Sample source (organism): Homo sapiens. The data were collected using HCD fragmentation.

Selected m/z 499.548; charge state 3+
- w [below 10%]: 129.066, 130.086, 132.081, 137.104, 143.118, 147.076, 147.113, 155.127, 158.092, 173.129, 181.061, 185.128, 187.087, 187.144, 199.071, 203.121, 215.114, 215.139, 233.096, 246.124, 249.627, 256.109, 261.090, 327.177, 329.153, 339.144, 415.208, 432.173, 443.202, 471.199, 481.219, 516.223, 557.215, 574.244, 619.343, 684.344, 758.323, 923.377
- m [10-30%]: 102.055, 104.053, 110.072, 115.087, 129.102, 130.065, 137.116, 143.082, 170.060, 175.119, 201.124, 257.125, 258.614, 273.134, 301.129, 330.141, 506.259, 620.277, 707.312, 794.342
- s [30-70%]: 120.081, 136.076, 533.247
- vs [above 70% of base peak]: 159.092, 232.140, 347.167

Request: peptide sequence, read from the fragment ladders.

For the precursor at m/z 499.548 in charge state 3+, the neutral mass is 1495.622 Da.

y series (read from the C-terminus; start 19.018, water plus a proton):
y1 175.119: +156.101 = R
y2 232.140: +57.021 = G
y3 347.167: +115.027 = D
y4 533.247: +186.080 = W
y5 620.277: +87.030 = S
y6 707.312: +87.035 = S
y7 794.342: +87.030 = S
y8 923.377: +129.035 = E
What is left from the last y ion to MH+: 573.25 = an unassigned stretch

b series, N-terminal end first, starting from the mass of a proton (1.007):
b2 143.082: +142.075 = perhaps A + A
b3 257.125: +114.043 = N
b4 443.202: +186.077 = W
b5 574.244: +131.042 = M

Together the steps give [142.075]NWMESSSWDGR, with each open stretch written as its mass.

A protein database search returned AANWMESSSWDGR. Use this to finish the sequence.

The gap of 142.075 is AA, calculated 142.074.
Total: 1495.615 Da calculated, 1495.622 Da from the precursor.

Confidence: near certain
Labelled peaks: y1 = 175.12; y2 = 232.14; y3 = 347.17; y4 = 533.25; y5 = 620.28; y6 = 707.31; y7 = 794.34; y8 = 923.38; b2 = 143.08; b3 = 257.13; b4 = 443.20; b5 = 574.24; y1-NH3 = 158.09; y2-NH3 = 215.11; y3-H2O = 329.15; y3-NH3 = 330.14; y4-NH3 = 516.22; y4-NH3 2+ = 258.61; b5-NH3 = 557.22; a2 = 115.09; a4 = 415.21; internal ME-CO = 233.10; internal ME = 261.09; internal NW-CO = 273.13; internal NW = 301.13; internal NWM = 432.17; Imm-E = 102.06; Imm-M = 104.05; Imm-W = 159.09